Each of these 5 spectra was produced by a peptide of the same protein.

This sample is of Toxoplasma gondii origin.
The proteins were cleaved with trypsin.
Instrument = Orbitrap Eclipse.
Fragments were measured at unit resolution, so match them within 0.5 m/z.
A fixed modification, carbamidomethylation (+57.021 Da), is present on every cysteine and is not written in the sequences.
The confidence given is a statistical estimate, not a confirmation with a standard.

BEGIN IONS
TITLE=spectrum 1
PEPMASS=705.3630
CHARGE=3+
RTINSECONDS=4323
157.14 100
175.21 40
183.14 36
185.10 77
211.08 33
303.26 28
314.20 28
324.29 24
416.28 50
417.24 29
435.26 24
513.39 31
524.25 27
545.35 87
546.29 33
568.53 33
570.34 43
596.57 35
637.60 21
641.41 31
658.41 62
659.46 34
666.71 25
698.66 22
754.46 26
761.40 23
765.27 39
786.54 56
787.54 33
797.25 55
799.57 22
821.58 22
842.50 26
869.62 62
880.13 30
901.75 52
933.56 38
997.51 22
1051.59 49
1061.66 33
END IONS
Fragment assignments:
m/z 157.14: a2 or y1-H2O
m/z 545.35: y4
m/z 185.10: b2
m/z 658.41: y5
m/z 786.54: y6
m/z 416.28: y3
m/z 175.21: y1
m/z 933.56: y7
m/z 659.46: y5 13C
m/z 1061.66: y8
m/z 546.29: y4 13C
m/z 787.54: y6 13C
m/z 303.26: y2
m/z 314.20: b3
m/z 524.25: b5
m/z 637.60: b6
Interpretation: ALEPLLQCQQM(+15.99)QLELQR (0.99)

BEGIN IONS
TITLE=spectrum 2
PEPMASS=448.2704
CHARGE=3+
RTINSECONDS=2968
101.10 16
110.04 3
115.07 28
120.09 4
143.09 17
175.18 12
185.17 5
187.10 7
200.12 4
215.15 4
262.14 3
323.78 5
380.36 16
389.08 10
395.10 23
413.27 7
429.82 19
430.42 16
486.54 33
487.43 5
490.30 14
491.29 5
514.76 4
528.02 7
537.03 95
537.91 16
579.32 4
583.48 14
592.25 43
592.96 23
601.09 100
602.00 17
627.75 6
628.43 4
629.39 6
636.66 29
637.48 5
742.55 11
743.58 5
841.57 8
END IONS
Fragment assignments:
m/z 601.09: y10++
m/z 537.03: y9++
m/z 486.54: y8++
m/z 636.66: y11++
m/z 115.07: a2
m/z 429.82: y7++
m/z 143.09: b2
m/z 380.36: y6++
m/z 490.30: y4
m/z 175.18: y1
m/z 742.55: y6-NH3
m/z 841.57: y7-NH3
m/z 528.02: y9-H2O++
m/z 629.39: y5-NH3
m/z 323.78: y5++
m/z 491.29: y4 13C
m/z 743.58: y6-NH3 13C
m/z 120.09: Imm-F
m/z 628.43: y5-H2O
Interpretation: AAQTLVLRPFAR (0.99)

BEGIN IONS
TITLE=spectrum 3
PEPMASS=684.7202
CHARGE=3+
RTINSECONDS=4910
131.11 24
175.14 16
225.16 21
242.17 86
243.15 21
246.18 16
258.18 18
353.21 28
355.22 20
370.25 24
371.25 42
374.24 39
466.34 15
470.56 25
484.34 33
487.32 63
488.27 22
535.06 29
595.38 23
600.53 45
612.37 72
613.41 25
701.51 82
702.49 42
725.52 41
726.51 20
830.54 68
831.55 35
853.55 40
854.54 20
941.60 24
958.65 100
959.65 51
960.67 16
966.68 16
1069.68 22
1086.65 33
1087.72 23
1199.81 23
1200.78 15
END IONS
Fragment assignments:
m/z 958.65: y8
m/z 242.17: b2
m/z 701.51: y6
m/z 612.37: b5
m/z 830.54: y7
m/z 487.32: y4
m/z 959.65: y8 13C
m/z 600.53: y5 or y10++
m/z 702.49: y6 13C
m/z 725.52: b6
m/z 853.55: b7
m/z 374.24: y3
m/z 831.55: y7 13C
m/z 484.34: b4
m/z 1086.65: y9
m/z 535.06: y9-H2O++
m/z 613.41: b5 13C
m/z 941.60: y8-NH3
m/z 1199.81: y10
m/z 595.38: b5-NH3
m/z 1087.72: y9 13C
m/z 488.27: y4 13C
m/z 225.16: b2-NH3
m/z 355.22: b3
m/z 854.54: b7 13C
m/z 726.51: b6 13C
m/z 246.18: y2
m/z 175.14: y1
m/z 966.68: b8
m/z 1200.78: y10 13C
m/z 466.34: b4-H2O
Interpretation: LQLEQIQLQQETLLQAR (0.99)

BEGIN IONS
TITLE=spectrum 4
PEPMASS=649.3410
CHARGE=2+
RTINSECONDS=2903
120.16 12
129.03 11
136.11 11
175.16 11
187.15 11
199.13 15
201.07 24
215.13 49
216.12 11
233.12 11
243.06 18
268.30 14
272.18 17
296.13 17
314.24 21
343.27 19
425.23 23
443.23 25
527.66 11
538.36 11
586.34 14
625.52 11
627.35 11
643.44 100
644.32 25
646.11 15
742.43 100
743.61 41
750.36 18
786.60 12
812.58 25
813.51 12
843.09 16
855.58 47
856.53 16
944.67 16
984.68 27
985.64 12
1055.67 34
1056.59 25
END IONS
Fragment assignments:
m/z 643.44: y6
m/z 742.43: y7
m/z 215.13: a2
m/z 855.58: y8
m/z 743.61: y7 13C
m/z 1055.67: y10
m/z 984.68: y9
m/z 644.32: y6 13C
m/z 1056.59: y10 13C
m/z 443.23: b4
m/z 425.23: b4-H2O
m/z 314.24: b3
m/z 343.27: y3
m/z 243.06: b2
m/z 272.18: y2
m/z 296.13: b3-H2O
m/z 856.53: y8 13C
m/z 586.34: y5
m/z 985.64: y9 13C
m/z 538.36: b5-H2O
m/z 175.16: y1
Interpretation: ELAEIVGQDAPR (0.99)

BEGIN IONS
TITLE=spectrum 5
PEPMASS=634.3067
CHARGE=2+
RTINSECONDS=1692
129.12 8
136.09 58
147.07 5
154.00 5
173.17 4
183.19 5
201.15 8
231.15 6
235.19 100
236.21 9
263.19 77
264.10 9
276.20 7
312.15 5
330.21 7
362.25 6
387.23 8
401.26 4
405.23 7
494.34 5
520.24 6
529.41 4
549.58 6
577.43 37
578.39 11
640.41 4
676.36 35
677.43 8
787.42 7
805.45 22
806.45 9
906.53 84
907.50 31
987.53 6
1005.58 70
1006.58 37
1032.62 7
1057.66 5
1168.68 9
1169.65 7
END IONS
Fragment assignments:
m/z 235.19: a2
m/z 906.53: y8
m/z 263.19: b2
m/z 1005.58: y9
m/z 136.09: Imm-Y
m/z 577.43: y5
m/z 1006.58: y9 13C
m/z 676.36: y6
m/z 907.50: y8 13C
m/z 805.45: y7
m/z 578.39: y5 13C
m/z 806.45: y7 13C
m/z 1168.68: y10
m/z 129.12: y1-H2O
m/z 677.43: y6 13C
m/z 387.23: y3-H2O
m/z 787.42: y7-H2O
m/z 405.23: y3
m/z 276.20: y2
m/z 1169.65: y10 13C
m/z 362.25: b3
m/z 987.53: y9-H2O
m/z 520.24: y4
m/z 494.34: y9-H2O++
m/z 147.07: y1
Interpretation: VYVTEVGDEEK (0.99)

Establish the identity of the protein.
Apicomplexan specific, related protein (TGME49_223790, S8G5H2).

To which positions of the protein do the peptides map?
ELAEIVGQDAPR (126-137), AAQTLVLRPFAR (501-512), VYVTEVGDEEK (689-699), ALEPLLQCQQMQLELQR (720-736), LQLEQIQLQQETLLQAR (737-753).

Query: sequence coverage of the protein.
The sequence coverage is 69 of 1003 residues, equal to 7%.